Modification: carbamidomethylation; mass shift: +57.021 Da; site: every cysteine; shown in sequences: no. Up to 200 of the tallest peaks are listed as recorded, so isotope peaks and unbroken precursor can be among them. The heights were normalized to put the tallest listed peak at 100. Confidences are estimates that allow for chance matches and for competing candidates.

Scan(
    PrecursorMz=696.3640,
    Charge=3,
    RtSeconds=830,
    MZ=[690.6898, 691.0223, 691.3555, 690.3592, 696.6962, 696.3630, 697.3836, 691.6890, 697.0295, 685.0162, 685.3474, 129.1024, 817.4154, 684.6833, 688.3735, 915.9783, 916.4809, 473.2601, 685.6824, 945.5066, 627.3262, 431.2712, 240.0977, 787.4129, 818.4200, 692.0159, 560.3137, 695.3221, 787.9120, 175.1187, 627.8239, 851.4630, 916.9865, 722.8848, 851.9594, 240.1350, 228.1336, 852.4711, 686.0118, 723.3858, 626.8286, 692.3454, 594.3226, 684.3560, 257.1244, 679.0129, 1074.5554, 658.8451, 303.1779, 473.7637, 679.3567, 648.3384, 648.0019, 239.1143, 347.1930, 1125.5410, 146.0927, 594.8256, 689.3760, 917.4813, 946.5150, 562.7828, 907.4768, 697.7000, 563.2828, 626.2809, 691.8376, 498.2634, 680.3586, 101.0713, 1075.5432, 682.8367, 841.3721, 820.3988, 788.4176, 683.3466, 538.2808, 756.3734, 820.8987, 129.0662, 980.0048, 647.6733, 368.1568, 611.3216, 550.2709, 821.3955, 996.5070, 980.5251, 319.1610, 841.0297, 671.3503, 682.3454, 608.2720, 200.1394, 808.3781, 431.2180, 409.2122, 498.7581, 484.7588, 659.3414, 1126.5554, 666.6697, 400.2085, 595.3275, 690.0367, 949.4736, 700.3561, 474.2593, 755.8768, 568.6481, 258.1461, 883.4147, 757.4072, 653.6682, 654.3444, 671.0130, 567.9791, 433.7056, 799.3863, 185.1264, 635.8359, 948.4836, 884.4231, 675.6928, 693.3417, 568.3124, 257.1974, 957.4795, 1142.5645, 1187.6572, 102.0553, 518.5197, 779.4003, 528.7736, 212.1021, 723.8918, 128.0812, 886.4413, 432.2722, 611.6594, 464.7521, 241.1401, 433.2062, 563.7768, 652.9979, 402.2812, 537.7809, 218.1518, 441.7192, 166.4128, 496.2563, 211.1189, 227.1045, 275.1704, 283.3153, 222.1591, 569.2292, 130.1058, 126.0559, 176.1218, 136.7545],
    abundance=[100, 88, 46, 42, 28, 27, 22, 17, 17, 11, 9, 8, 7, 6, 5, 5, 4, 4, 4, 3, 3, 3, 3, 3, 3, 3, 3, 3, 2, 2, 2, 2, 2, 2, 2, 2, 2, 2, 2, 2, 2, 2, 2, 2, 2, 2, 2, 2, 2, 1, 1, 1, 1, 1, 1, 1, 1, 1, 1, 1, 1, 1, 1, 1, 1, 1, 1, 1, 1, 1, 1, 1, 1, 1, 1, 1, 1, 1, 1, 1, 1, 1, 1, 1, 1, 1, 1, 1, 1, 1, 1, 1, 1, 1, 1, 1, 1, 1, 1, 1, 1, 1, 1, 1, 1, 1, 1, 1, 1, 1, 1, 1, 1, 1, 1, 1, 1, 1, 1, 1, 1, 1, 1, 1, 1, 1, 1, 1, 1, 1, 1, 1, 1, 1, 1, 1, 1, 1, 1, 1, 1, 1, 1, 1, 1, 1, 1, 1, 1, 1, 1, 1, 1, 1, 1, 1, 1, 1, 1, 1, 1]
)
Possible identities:
- QQEKEKELEKEQEKQR (99%)
PTMs: none | Calculated mass: 2086.0655 Da | Error: +2.3 ppm | Bond coverage: 15 of 15 | From protein: Protein PRRC2C (PRRC2C, Q9Y520) | Position in protein: 538-553 | Measured neutral mass: 2086.070 Da | Order not shown by the fragments: none
Peak identities:
mz,ion
690.6898,precursor-NH3 3+
691.0223,precursor-NH3 3+ 13C
691.3555,precursor-NH3 3+ 13C2
690.3592,precursor-H2O 3+
696.6962,precursor 3+ 13C
696.3630,precursor 3+
691.6890,precursor-NH3 3+ 13C3
697.0295,precursor 3+ 13C2
817.4154,y(6)
688.3735,y(5)
915.9783,y(14) 2+
916.4809,y(14) 2+ 13C
473.2601,y(7) 2+
945.5066,y(7)
627.3262,b(10)-NH3 2+
431.2712,y(3)
240.0977,b(2)-NH3
787.4129,y(12) 2+
818.4200,y(6) 13C
560.3137,y(4)
787.9120,y(12) 2+ 13C
175.1187,y(1)
627.8239,b(10)-NH3 2+ 13C
851.4630,y(13) 2+
916.9865,y(14) 2+ 13C2
722.8848,y(11) 2+
851.9594,y(13) 2+ 13C
240.1350,EK-H2O internal
723.3858,y(11) 2+ 13C
626.8286,b(10)-H2O 2+
692.3454,b(11)-NH3 2+ 13C
594.3226,y(9) 2+
257.1244,b(2)
1074.5554,y(8)
658.8451,y(10) 2+
303.1779,y(2)
473.7637,y(7) 2+ 13C
239.1143,b(2)-H2O
1125.5410,b(9)-NH3
594.8256,y(9) 2+ 13C
689.3760,y(5) 13C
917.4813,y(14) 2+ 13C3
946.5150,y(7) 13C
562.7828,b(9)-H2O 2+
907.4768,y(14)-NH3 2+
563.2828,b(9)-H2O 2+ 13C
626.2809,b(5)-NH3
691.8376,b(11)-NH3 2+
498.2634,b(8)-H2O 2+
101.0713,a(1)
820.3988,b(13)-NH3 2+
788.4176,y(12) 2+ 13C2
756.3734,b(12)-NH3 2+ 13C
820.8987,b(13)-NH3 2+ 13C
980.0048,y(15) 2+
368.1568,b(3)-H2O
821.3955,b(13)-NH3 2+ 13C2
996.5070,b(8)-NH3
409.2122,y(6) 2+
498.7581,b(8)-NH3 2+
659.3414,y(10) 2+ 13C
400.2085,y(6)-H2O 2+
595.3275,y(9) 2+ 13C2
700.3561,b(11) 2+
755.8768,b(12)-NH3 2+
568.6481,y(13) 3+ 13C2
258.1461,EK internal
883.4147,b(7)-NH3
567.9791,y(13) 3+
635.8359,b(10) 2+
884.4231,b(7)-NH3 13C
568.3124,y(13) 3+ 13C
1142.5645,b(9)
102.0553,Imm-E
528.7736,y(8)-H2O 2+
723.8918,y(11) 2+ 13C2
432.2722,y(3) 13C
464.7521,y(7)-NH3 2+
241.1401,EK-H2O internal 13C
537.7809,y(8) 2+
441.7192,b(7)-H2O 2+
496.2563,b(4)-H2O
176.1218,y(1) 13C

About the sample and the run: organism=Homo sapiens. Conditions of this sample: extract: whole proteome; method: triplex SILAC (light/medium/heavy), basic reversed-phase fractionation, Q Exactive; silac mix: light DMSO, medium lenalidomide 1 uM, heavy lenalidomide 10 uM; fraction: 03. Digestion protease: trypsin. Fragmentation was done with HCD.